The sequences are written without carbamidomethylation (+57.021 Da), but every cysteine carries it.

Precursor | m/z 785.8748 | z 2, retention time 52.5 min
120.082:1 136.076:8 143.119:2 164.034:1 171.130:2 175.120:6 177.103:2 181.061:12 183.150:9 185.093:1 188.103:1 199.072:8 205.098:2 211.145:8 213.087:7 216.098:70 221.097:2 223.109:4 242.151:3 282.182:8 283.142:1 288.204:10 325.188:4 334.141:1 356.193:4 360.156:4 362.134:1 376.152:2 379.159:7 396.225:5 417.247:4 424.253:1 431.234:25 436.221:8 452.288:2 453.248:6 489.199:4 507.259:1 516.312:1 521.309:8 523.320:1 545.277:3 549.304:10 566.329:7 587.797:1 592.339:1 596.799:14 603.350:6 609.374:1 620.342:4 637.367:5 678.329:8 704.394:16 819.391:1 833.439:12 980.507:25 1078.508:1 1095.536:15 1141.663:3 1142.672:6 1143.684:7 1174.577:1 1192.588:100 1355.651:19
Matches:
#1 SQYPDFETSVEIR (near certain, 99%)
PTMs: none; Chemical formula: C69H103N17O25; Precursor error: +2.5 ppm; Share of listed intensity explained: 68%; Cleavages seen: 11 of 12; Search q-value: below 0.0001
Annotated peaks:
120.082 → immonium F
136.076 → immonium Y
175.120 → y(1)
185.093 → int. PD-CO
188.103 → a(2)
199.072 → b(2)-NH3
213.087 → int. PD
216.098 → b(2)
288.204 → y(2)
360.156 → int. PDF
362.134 → b(3)-NH3
376.152 → int. YPD
379.159 → b(3)
417.247 → y(3)
489.199 → int. PDFE
516.312 → y(4)
587.797 → y(10)-H2O(2+)
596.799 → y(10)(2+)
603.350 → y(5)
678.329 → y(11)(2+)
704.394 → y(6)
833.439 → y(7)
980.507 → y(8)
1078.508 → y(9)-NH3
1095.536 → y(9)
1174.577 → y(10)-H2O
1192.588 → y(10)
1355.651 → y(11)

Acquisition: The sample analysed here came from Brucella abortus. Conditions of this sample: strain: 104-M; material: cells. Peptides were generated by digestion with trypsin. Instrument for these spectra: Q Exactive.